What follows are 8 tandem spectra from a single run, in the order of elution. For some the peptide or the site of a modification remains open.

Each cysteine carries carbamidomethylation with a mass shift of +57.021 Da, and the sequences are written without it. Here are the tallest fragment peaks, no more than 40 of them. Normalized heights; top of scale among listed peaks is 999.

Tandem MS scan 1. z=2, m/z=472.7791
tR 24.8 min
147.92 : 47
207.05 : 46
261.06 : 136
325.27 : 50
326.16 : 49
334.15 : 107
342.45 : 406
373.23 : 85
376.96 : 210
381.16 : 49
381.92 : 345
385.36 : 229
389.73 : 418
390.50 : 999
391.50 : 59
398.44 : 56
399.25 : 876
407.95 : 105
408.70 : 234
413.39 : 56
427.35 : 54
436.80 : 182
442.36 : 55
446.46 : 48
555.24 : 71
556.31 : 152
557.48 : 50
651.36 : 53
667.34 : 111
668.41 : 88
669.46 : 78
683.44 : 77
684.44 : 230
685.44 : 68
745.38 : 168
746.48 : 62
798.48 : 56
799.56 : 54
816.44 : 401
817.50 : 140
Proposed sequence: KAAREKLE, good
Assigned peaks:
147.92 : 47 "y_1"
207.05 : 46 "?"
261.06 : 136 "y_2"
325.27 : 50 "?"
326.16 : 49 "?"
334.15 : 107 "?"
342.45 : 406 "?"
373.23 : 85 "y_6^2+"
376.96 : 210 "?"
381.16 : 49 "?"
381.92 : 345 "?"
385.36 : 229 "?"
389.73 : 418 "?"
390.50 : 999 "?"
391.50 : 59 "?"
398.44 : 56 "?"
399.25 : 876 "b_7^2+ or a_4"
407.95 : 105 "?"
408.70 : 234 "y_7^2+"
413.39 : 56 "?"
427.35 : 54 "b_4"
436.80 : 182 "?"
442.36 : 55 "?"
446.46 : 48 "?"
555.24 : 71 "?"
556.31 : 152 "b_5"
557.48 : 50 "b_5 M+1"
651.36 : 53 "?"
667.34 : 111 "b_6-NH3"
668.41 : 88 "?"
669.46 : 78 "?"
683.44 : 77 "?"
684.44 : 230 "b_6"
685.44 : 68 "b_6 M+1"
745.38 : 168 "y_6"
746.48 : 62 "y_6 M+1"
798.48 : 56 "y_7-H2O"
799.56 : 54 "?"
816.44 : 401 "y_7"
817.50 : 140 "y_7 M+1"

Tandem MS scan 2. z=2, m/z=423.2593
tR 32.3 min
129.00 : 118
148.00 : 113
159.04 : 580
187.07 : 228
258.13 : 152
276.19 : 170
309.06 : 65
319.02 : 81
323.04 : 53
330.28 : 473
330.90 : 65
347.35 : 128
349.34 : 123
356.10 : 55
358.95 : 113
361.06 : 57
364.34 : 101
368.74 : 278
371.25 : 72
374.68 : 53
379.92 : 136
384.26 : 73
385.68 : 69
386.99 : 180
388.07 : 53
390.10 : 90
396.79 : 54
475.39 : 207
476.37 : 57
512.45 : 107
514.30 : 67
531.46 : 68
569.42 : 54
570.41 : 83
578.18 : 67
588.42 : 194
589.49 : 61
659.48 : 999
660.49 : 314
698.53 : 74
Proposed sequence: SVALKAKE, firm
Assigned peaks:
129.00 : 118 "?"
148.00 : 113 "y_1"
159.04 : 580 "a_2"
187.07 : 228 "b_2"
258.13 : 152 "b_3"
276.19 : 170 "y_2"
309.06 : 65 "?"
319.02 : 81 "?"
323.04 : 53 "?"
330.28 : 473 "y_6^2+"
330.90 : 65 "?"
347.35 : 128 "y_3"
349.34 : 123 "?"
356.10 : 55 "?"
358.95 : 113 "?"
361.06 : 57 "?"
364.34 : 101 "?"
368.74 : 278 "?"
371.25 : 72 "b_4"
374.68 : 53 "?"
379.92 : 136 "y_7^2+"
384.26 : 73 "?"
385.68 : 69 "?"
386.99 : 180 "?"
388.07 : 53 "?"
390.10 : 90 "?"
396.79 : 54 "?"
475.39 : 207 "y_4"
476.37 : 57 "y_4 M+1"
512.45 : 107 "?"
514.30 : 67 "?"
531.46 : 68 "?"
569.42 : 54 "?"
570.41 : 83 "b_6"
578.18 : 67 "?"
588.42 : 194 "y_5"
589.49 : 61 "y_5 M+1"
659.48 : 999 "y_6"
660.49 : 314 "y_6 M+1"
698.53 : 74 "b_7"

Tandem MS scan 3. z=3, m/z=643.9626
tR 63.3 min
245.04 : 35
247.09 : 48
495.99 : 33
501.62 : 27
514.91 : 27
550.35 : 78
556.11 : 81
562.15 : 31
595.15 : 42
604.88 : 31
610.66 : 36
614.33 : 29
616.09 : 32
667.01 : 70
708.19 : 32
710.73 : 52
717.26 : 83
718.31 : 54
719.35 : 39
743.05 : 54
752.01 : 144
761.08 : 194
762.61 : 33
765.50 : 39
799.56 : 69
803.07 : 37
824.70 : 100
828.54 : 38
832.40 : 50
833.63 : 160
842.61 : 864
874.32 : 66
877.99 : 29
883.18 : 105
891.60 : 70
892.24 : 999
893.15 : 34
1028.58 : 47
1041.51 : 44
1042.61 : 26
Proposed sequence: MQLKTDDKDDAASTYVE, firm
Assigned peaks:
245.04 : 35 "?"
247.09 : 48 "y_2"
495.99 : 33 "?"
501.62 : 27 "?"
514.91 : 27 "?"
550.35 : 78 "?"
556.11 : 81 "b_15-H2O^3+"
562.15 : 31 "?"
595.15 : 42 "?"
604.88 : 31 "?"
610.66 : 36 "?"
614.33 : 29 "?"
616.09 : 32 "?"
667.01 : 70 "b_12^2+"
708.19 : 32 "?"
710.73 : 52 "?"
717.26 : 83 "b_6"
718.31 : 54 "?"
719.35 : 39 "?"
743.05 : 54 "?"
752.01 : 144 "b_14-H2O^2+"
761.08 : 194 "b_14^2+"
762.61 : 33 "?"
765.50 : 39 "?"
799.56 : 69 "?"
803.07 : 37 "?"
824.70 : 100 "?"
828.54 : 38 "?"
832.40 : 50 "b_7"
833.63 : 160 "b_15-H2O^2+"
842.61 : 864 "b_15^2+"
874.32 : 66 "?"
877.99 : 29 "?"
883.18 : 105 "b_16-H2O^2+"
891.60 : 70 "?"
892.24 : 999 "b_16^2+"
893.15 : 34 "?"
1028.58 : 47 "?"
1041.51 : 44 "?"
1042.61 : 26 "?"

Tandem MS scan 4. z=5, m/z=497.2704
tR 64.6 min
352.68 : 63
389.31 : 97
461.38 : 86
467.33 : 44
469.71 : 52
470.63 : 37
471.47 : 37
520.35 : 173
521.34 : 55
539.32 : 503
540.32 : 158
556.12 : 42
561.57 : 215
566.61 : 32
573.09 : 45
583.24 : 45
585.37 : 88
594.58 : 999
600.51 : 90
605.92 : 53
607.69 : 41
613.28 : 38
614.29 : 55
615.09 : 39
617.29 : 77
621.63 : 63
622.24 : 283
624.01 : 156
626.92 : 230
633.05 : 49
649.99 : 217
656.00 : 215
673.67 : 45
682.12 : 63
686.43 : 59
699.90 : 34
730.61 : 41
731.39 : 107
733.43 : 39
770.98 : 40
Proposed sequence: none found

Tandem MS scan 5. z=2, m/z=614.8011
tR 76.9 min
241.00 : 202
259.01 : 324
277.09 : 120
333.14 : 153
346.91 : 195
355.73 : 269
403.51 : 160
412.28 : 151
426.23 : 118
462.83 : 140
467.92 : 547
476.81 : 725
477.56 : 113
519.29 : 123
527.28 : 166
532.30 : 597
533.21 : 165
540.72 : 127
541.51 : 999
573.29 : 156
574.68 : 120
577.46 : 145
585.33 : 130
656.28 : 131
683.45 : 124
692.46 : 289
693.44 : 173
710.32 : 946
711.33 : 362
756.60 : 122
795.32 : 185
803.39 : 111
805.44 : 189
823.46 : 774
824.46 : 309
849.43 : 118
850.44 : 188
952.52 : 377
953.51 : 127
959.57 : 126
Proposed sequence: unknown

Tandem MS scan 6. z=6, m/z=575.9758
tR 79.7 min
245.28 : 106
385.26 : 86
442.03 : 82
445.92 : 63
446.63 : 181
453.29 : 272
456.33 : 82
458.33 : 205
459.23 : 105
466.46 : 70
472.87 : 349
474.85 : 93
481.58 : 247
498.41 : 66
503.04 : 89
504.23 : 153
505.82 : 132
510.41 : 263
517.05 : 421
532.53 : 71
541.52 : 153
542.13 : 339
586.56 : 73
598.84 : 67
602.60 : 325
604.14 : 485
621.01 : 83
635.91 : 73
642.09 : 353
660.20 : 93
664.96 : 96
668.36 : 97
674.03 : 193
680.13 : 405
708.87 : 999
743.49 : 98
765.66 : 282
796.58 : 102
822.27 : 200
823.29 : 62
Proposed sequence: RIDAIVKHVPKDHLWLNPDCGLKTRGWPE, firm
Assigned peaks:
245.28 : 106 "y_2"
385.26 : 86 "b_3"
442.03 : 82 "?"
445.92 : 63 "?"
446.63 : 181 "?"
453.29 : 272 "?"
456.33 : 82 "b_4"
458.33 : 205 "?"
459.23 : 105 "?"
466.46 : 70 "?"
472.87 : 349 "?"
474.85 : 93 "?"
481.58 : 247 "?"
498.41 : 66 "?"
503.04 : 89 "?"
504.23 : 153 "?"
505.82 : 132 "?"
510.41 : 263 "?"
517.05 : 421 "b_9^2+"
532.53 : 71 "?"
541.52 : 153 "?"
542.13 : 339 "b_14^3+"
586.56 : 73 "?"
598.84 : 67 "?"
602.60 : 325 "y_10^2+"
604.14 : 485 "b_15^3+"
621.01 : 83 "?"
635.91 : 73 "?"
642.09 : 353 "?"
660.20 : 93 "?"
664.96 : 96 "?"
668.36 : 97 "b_6"
674.03 : 193 "?"
680.13 : 405 "?"
708.87 : 999 "?"
743.49 : 98 "?"
765.66 : 282 "y_13^2+"
796.58 : 102 "b_7"
822.27 : 200 "y_14^2+"
823.29 : 62 "?"

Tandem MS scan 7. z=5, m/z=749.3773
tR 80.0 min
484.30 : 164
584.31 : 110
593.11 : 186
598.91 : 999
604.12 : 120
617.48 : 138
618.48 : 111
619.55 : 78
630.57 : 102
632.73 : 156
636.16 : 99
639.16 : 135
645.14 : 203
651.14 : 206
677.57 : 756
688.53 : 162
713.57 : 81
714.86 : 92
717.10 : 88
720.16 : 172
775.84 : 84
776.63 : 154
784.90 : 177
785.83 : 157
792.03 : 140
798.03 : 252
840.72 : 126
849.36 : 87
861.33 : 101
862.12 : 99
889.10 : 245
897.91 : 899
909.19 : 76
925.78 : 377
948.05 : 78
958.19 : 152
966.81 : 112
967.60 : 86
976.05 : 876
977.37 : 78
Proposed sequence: [Acetyl]-SKGPGDFKKSWNGFAAQTPQNTPSSDVHLSKAALE, good
Assigned peaks:
484.30 : 164 "?"
584.31 : 110 "b_6"
593.11 : 186 "?"
598.91 : 999 "y_17^3+"
604.12 : 120 "?"
617.48 : 138 "?"
618.48 : 111 "?"
619.55 : 78 "?"
630.57 : 102 "?"
632.73 : 156 "?"
636.16 : 99 "?"
639.16 : 135 "?"
645.14 : 203 "?"
651.14 : 206 "?"
677.57 : 756 "y_13^2+"
688.53 : 162 "?"
713.57 : 81 "?"
714.86 : 92 "?"
717.10 : 88 "?"
720.16 : 172 "?"
775.84 : 84 "?"
776.63 : 154 "?"
784.90 : 177 "?"
785.83 : 157 "?"
792.03 : 140 "?"
798.03 : 252 "?"
840.72 : 126 "?"
849.36 : 87 "?"
861.33 : 101 "?"
862.12 : 99 "?"
889.10 : 245 "?"
897.91 : 899 "y_17^2+"
909.19 : 76 "?"
925.78 : 377 "?"
948.05 : 78 "y_18^2+"
958.19 : 152 "?"
966.81 : 112 "?"
967.60 : 86 "?"
976.05 : 876 "?"
977.37 : 78 "?"

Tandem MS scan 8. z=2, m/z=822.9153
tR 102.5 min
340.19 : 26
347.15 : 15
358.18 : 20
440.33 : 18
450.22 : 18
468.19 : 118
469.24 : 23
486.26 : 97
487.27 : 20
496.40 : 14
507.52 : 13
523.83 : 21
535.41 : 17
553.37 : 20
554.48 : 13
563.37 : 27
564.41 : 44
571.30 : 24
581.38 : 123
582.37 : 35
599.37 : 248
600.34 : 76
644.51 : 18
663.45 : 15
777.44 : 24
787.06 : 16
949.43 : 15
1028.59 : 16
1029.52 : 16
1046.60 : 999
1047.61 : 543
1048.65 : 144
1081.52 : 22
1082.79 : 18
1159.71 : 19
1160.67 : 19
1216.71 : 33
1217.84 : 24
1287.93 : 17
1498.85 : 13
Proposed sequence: none found

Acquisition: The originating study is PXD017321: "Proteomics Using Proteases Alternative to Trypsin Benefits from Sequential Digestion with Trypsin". Origin (species): Schizosaccharomyces pombe OY26. Recorded for this sample: strain: oy26; material: whole cell lysate; extract: in-gel digest with GluC. Digested with Glu-C. Peptides were fragmented with CID and the spectra were recorded on LTQ Orbitrap Elite. Fragment m/z values are accurate only to about 0.5.